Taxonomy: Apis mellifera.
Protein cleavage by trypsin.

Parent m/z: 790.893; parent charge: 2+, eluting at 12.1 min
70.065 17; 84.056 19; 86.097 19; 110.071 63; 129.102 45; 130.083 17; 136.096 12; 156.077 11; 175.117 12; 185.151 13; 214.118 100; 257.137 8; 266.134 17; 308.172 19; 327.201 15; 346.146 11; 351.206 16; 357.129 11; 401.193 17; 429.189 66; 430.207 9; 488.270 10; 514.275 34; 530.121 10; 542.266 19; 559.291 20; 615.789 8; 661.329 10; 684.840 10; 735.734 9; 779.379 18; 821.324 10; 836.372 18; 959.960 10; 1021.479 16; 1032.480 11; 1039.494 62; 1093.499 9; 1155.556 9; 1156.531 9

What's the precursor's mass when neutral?
Computed: 1579.771 Da. Method: (m/z − 1.00728) × 2.

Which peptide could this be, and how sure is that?
YAGHIPYGYAHFGK
Certainty: strong, 90%

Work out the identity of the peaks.
b4 429.19, immonium H 110.07, y9 1039.49, y1-18 129.10, a5 514.28, y5 559.29, b5 542.27, GHI internal 308.17, immonium L/I 86.10, y7 779.38, a4 401.19, immonium P 70.07, y1-17 130.08, y3 351.21, y4 488.27, b10 1093.50, b8^2 430.21, b11^2 615.79

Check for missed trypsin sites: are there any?
No missed sites.

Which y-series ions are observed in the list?
y3, y4, y5, y7 and y9.